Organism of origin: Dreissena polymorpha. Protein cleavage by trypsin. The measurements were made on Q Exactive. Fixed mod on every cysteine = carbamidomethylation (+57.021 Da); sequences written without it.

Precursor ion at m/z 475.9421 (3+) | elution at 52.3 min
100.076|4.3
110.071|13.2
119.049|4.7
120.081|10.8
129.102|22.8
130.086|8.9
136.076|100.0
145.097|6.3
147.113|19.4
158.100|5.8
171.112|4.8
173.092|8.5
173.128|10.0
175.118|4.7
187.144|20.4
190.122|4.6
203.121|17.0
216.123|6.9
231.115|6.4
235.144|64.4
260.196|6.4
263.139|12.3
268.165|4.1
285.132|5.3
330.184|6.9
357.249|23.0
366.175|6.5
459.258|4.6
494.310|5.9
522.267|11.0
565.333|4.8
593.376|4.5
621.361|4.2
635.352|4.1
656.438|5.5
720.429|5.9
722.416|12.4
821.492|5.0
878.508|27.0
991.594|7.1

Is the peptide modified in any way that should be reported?
Modifications to report: none.

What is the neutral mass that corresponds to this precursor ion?
1424.804 Da, obtained as 3 × (m/z − 1.00728).

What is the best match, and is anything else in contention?
YVATLGVEVHPLK - 99%

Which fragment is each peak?
147.113 = y1; 260.196 = y2; 357.249 = y3; 494.310 = y4; 593.376 = y5; 722.416 = y6; 821.492 = y7; 878.508 = y8; 991.594 = y9; 263.139 = b2; 129.102 = y1-18; 130.086 = y1-17; 235.144 = a2; 145.097 = int AT-28; 171.112 = int VA; 173.092 = int AT; 366.175 = int EVH; 110.071 = imm H; 136.076 = imm Y

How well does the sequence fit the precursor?
The expected m/z is 475.9415, making the error +1.2 ppm.

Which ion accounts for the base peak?
Peak at m/z 136.076, assigned imm Y: the immonium ion of tyrosine.

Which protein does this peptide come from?
GTP-binding nuclear protein (DPMN_015507, A0A9D4S683), residues 36 to 48.

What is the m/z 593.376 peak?
The peak at m/z 593.376 belongs to y5, i.e. the last 5 residues (VHPLK), charge 1+.